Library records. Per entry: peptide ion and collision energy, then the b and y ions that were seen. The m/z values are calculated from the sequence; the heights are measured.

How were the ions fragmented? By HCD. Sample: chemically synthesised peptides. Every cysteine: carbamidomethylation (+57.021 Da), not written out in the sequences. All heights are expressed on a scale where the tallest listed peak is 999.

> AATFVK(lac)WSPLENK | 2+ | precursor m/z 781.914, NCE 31
(143.081,150) <b2+>, (147.113,240) <y1+>, (244.129,529) <b3+>, (261.156,343) <y2+>, (390.198,304) <y3+>
(391.198,190) <b4+>, (437.227,10) <y7++>, (482.250,11) <b8++>, (490.266,110) <b5+>, (503.282,97) <y4+>
(537.285,47) <y8++>, (587.319,10) <b10++>, (600.335,999) <y5+>, (651.840,12) <b11++>, (660.353,49) <y10++>
(687.367,805) <y6+>, (690.382,33) <b6+>, (746.396,93) <y12++>, (873.446,809) <y7+>, (876.461,29) <b7+>
(1073.563,858) <y8+>, (1172.631,240) <y9+>, (1173.630,133) <b10+>, (1302.673,13) <b11+>, (1319.699,23) <y10+>
(1420.747,16) <y11+>

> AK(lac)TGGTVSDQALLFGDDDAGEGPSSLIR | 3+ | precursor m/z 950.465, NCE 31
(175.119,405) <y1+>, (244.129,23) <b5++>, (272.160,211) <b2+>, (288.203,125) <y2+>, (344.187,120) <b7++>
(365.216,53) <y7++>, (373.208,200) <b3+>, (401.287,41) <y3+>, (445.217,70) <b9++>, (487.251,76) <b5+>
(488.319,108) <y4+>, (509.246,100) <b10++>, (544.765,351) <b11++>, (588.299,123) <b6+>, (672.404,313) <y6+>
(687.367,73) <b7+>, (729.425,999) <y7+>, (731.383,79) <b14++>, (768.352,82) <y15++>, (824.894,32) <y16++>
(858.468,193) <y8+>, (915.489,597) <y9+>, (932.434,87) <b18++>, (986.527,198) <y10+>, (1017.485,25) <b10+>
(1088.522,120) <b11+>, (1101.553,239) <y11+>, (1131.548,32) <y22++>, (1201.606,155) <b12+>, (1216.580,124) <y12+>
(1314.690,45) <b13+>, (1331.607,125) <y13+>, (1388.629,484) <y14+>, (1535.697,306) <y15+>

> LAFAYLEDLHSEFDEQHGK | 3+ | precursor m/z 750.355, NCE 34
(147.113,143) <y1+>, (185.128,839) <b2+>, (204.134,249) <y2+>, (332.197,466) <b3+>, (341.193,556) <y3+>
(403.234,116) <b4+>, (469.252,122) <y4+>, (495.220,64) <y8++>, (566.297,47) <b5+>, (598.294,244) <y5+>
(607.265,272) <y10++>, (663.807,170) <y11++>, (695.338,49) <b12++>, (713.321,145) <y6+>, (721.321,188) <y12++>
(785.842,275) <y13++>, (842.384,581) <y14++>, (860.390,266) <y7+>, (923.451,20) <b8+>, (923.916,490) <y15++>
(959.434,368) <y16++>, (989.432,238) <y8+>, (1032.969,259) <y17++>, (1068.487,76) <y18++>, (1076.464,999) <y9+>
(1213.523,618) <y10+>, (1326.607,190) <y11+>, (1441.634,167) <y12+>, (1570.677,144) <y13+>, (1683.761,33) <y14+>

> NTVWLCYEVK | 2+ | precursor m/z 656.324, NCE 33
(147.113,357) <y1+>, (216.098,484) <b2+>, (246.181,118) <y2+>, (315.166,186) <b3+>, (375.224,82) <y3+>
(501.246,29) <b4+>, (538.287,212) <y4+>, (614.330,39) <b5+>, (698.318,464) <y5+>, (811.402,552) <y6+>
(997.481,999) <y7+>, (1096.550,447) <y8+>

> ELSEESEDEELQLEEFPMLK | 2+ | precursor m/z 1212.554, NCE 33
(147.113,98) <y1+>, (260.197,168) <y2+>, (459.209,81) <b4+>, (488.290,999) <y4+>, (635.359,344) <y5+>
(675.283,77) <b6+>, (764.401,139) <y6+>, (1006.528,149) <y8+>

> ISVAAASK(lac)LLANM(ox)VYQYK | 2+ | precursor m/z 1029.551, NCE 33
(147.113,364) <y1+>, (201.123,266) <b2+>, (300.192,267) <b3+>, (310.176,567) <y2+>, (371.229,272) <b4+>
(438.235,532) <y3+>, (442.266,168) <b5+>, (601.298,999) <y4+>, (700.366,335) <y5+>, (800.451,154) <b8+>
(961.445,561) <y7+>, (1032.482,717) <y8+>, (1145.566,777) <y9+>, (1258.650,503) <y10+>, (1545.798,265) <y12+>
(1616.835,194) <y13+>

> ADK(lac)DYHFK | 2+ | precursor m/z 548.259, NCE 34
(147.113,398) <y1+>, (187.071,296) <b2+>, (294.181,720) <y2+>, (387.187,214) <b3+>, (401.672,20) <b6++>
(431.240,495) <y3+>, (455.227,582) <y6++>, (502.214,150) <b4+>, (512.740,388) <y7++>, (594.303,513) <y4+>
(665.278,68) <b5+>, (709.330,999) <y5+>, (802.337,149) <b6+>, (909.446,567) <y6+>, (949.405,30) <b7+>
(1024.473,323) <y7+>

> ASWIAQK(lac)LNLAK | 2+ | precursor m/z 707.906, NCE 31
(147.113,388) <y1+>, (218.150,236) <y2+>, (331.234,54) <y3+>, (345.156,395) <b3+>, (445.277,179) <y4+>
(458.240,147) <b4+>, (529.277,104) <b5+>, (558.361,137) <y5+>, (758.477,286) <y6+>, (857.452,17) <b7+>
(886.536,333) <y7+>, (957.573,999) <y8+>, (1070.657,524) <y9+>

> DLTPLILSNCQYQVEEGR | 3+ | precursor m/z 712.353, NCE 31
(175.119,634) <y1+>, (181.095,45) <y3++>, (229.118,999) <b2+>, (232.140,367) <y2+>, (330.166,510) <b3+>
(361.183,184) <y3+>, (427.219,72) <b4+>, (490.226,610) <y4+>, (504.741,9) <y8++>, (540.303,51) <b5+>
(584.756,83) <y9++>, (589.294,574) <y5+>, (641.778,37) <y10++>, (653.387,157) <b6+>, (685.294,83) <y11++>
(717.353,337) <y6+>, (741.836,3) <y12++>, (766.471,40) <b7+>, (853.503,21) <b8+>, (880.416,589) <y7+>
(903.446,103) <y15++>, (1008.474,130) <y8+>, (1168.505,33) <y9+>, (1255.635,5) <b11+>, (1282.548,114) <y10+>
(1369.580,108) <y11+>, (1482.664,106) <y12+>, (1595.748,36) <y13+>

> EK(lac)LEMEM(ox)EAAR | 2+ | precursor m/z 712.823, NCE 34
(175.119,580) <y1+>, (246.156,523) <y2+>, (317.193,199) <y3+>, (330.166,654) <b2+>, (427.181,62) <y7++>
(443.250,189) <b3+>, (446.236,241) <y4+>, (572.293,83) <b4+>, (593.271,308) <y5+>, (703.333,55) <b5+>
(722.314,448) <y6+>, (853.354,690) <y7+>, (982.397,999) <y8+>, (1095.481,870) <y9+>

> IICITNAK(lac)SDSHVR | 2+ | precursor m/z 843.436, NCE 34
(175.119,371) <y1+>, (227.175,184) <b2+>, (274.187,54) <y2+>, (498.278,329) <y4+>, (700.337,341) <y6+>
(900.453,476) <y7+>, (971.490,257) <y8+>, (1085.533,514) <y9+>, (1186.581,999) <y10+>, (1299.665,337) <y11+>

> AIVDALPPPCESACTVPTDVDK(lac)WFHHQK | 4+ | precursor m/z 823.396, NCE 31
(147.113,566) <y1+>, (185.128,999) <b2+>, (275.171,349) <y2+>, (284.197,115) <b3+>, (399.224,490) <b4+>
(412.230,187) <y3+>, (441.722,30) <y6++>, (470.261,571) <b5+>, (471.230,7) <y10+++>, (537.263,44) <y12+++>
(541.780,79) <y7++>, (549.289,141) <y4+>, (583.345,777) <b6+>, (648.828,225) <y9++>, (696.358,169) <y5+>
(706.341,47) <y10++>, (756.865,18) <y11++>, (805.392,861) <y12++>, (854.926,234) <y13++>, (882.437,291) <y6+>
(903.413,121) <y22+++>, (905.450,103) <y14++>, (960.451,81) <b25+++>, (985.465,36) <y15++>, (1006.137,22) <b26+++>
(1034.534,37) <b10+>, (1082.553,173) <y7+>, (1197.580,22) <y8+>, (1296.648,9) <y9+>, (1306.089,35) <y21++>
(1321.646,19) <b13+>, (1572.731,39) <b27++>, (1609.776,177) <y12+>, (1708.844,18) <y13+>